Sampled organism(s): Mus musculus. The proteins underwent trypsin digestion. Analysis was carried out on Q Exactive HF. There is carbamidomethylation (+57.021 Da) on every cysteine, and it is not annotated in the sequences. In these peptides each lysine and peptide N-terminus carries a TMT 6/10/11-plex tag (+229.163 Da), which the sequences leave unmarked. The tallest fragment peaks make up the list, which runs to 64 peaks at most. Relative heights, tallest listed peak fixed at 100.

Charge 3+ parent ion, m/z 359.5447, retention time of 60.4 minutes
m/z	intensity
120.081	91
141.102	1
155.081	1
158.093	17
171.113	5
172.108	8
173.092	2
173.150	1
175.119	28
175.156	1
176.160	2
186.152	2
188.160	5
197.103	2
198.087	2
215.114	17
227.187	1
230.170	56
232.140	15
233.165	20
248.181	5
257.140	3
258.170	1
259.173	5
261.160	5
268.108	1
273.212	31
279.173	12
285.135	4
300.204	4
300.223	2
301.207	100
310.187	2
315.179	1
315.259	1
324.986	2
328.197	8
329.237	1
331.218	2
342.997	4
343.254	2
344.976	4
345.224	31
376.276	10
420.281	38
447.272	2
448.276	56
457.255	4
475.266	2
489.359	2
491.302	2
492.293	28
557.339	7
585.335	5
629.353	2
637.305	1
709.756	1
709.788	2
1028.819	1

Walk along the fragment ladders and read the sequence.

Precursor neutral mass is 1075.612 Da (m/z 359.5447, charge state 3+).

The y ladder begins at 19.018 (water plus a proton) and is read from the C-terminus:
y1 175.119: +156.101 = R
y2 232.140: +57.021 = G
y3 345.224: +113.084 = L/I
y4 492.293: +147.069 = F
y5 629.353: +137.060 = H
Gap from the last y ion to MH+: 447.27 = a mass that would fit A + F, after taking off the terminal +229.16

Take a proton (1.007) as the start and read the b series from the N-terminus:
b1 301.207: +300.200 = A with the terminal +229.16
b2 448.276: +147.069 = F
b3 585.335: +137.059 = H

The spectrum is assigned to AFHFLGR, calculated mass 1075.613 Da. Telling L from I takes more than these masses.

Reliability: 99%
Fragment annotation: 120.08 imm. F, 158.09 y1-17, 171.11 internal LG, 175.12 y1, 215.11 y2-17, 230.17 intact tag, 232.14 y2, 233.17 internal FL-28, 257.14 internal FH-28, 261.16 internal FL, 273.21 a1, 285.14 internal FH, 301.21 b1, 315.18 y5^2, 328.20 y3-17, 345.22 y3, 420.28 a2, 448.28 b2, 475.27 y4-17, 492.29 y4, 557.34 a3, 585.34 b3, 629.35 y5